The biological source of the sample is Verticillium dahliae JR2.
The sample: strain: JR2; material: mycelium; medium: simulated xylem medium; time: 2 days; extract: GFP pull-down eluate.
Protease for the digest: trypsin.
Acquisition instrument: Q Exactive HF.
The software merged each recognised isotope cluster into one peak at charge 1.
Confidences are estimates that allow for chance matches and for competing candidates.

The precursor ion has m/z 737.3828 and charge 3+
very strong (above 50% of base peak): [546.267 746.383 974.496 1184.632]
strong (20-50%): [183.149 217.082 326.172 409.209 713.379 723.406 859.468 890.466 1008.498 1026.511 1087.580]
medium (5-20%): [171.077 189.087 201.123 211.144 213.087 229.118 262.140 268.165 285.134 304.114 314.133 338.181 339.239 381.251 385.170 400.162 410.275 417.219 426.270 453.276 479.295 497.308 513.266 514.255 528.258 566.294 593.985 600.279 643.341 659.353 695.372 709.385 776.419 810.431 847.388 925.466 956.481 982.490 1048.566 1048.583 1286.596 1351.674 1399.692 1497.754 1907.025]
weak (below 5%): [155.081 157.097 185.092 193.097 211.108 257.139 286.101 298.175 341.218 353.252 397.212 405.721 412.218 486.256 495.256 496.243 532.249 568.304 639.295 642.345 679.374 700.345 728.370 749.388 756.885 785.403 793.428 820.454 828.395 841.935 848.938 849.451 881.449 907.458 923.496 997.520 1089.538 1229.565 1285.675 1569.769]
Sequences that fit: {"TDSPLKAPDTPLDISIHFDK": "99%"}
PTMs: none
Formula: C99H156N24O33
Calculated monoisotopic mass: 2209.1267 Da
Explained intensity: 77%
Organism: Verticillium dahliae
Neutral mass: 2209.127 Da
Order taken from the database: T1-D2, P4-L5, D19-K20
Peak identities:
157.097: int(SP-CO)
183.149: int(PL-CO)
185.092: int(SP)
189.087: a2+
201.123: int(IS)
211.144: int(PL)
213.087: int(PD)
217.082: b2+
229.118: int(LD)
257.139: int(HF-CO)
262.140: y2+
285.134: int(HF)
286.101: b3-H2O+
298.175: int(SPL)
304.114: b3+
314.133: int(PDT)
326.172: int(PLD)
338.181: int(SIH)
339.239: int(PLK)
385.170: int(APDT)
397.212: b8-NH3++
400.162: int(HFD)
405.721: b8++
409.209: y3+
410.275: int(PLKA)
412.218: int(KAPD)
426.270: int(SPLK)
486.256: a5+
496.243: b5-H2O+
514.255: b5+
528.258: y4-H2O+
546.267: y4+
639.295: int(PDTPLD)
642.345: b6+
643.341: y11++
659.353: y5+
695.372: b7-H2O+
713.379: b7+
728.370: y6-H2O+
746.383: y6+
749.388: y13++
810.431: b8+
848.938: y15++
859.468: y7+
907.458: b9-H2O+
925.466: b9+
956.481: y8-H2O+
974.496: y8+
1008.498: b10-H2O+
1026.511: b10+
1087.580: y9+
1184.632: y10+
1285.675: y11+
1351.674: b13+
1497.754: y13+
1907.025: y17+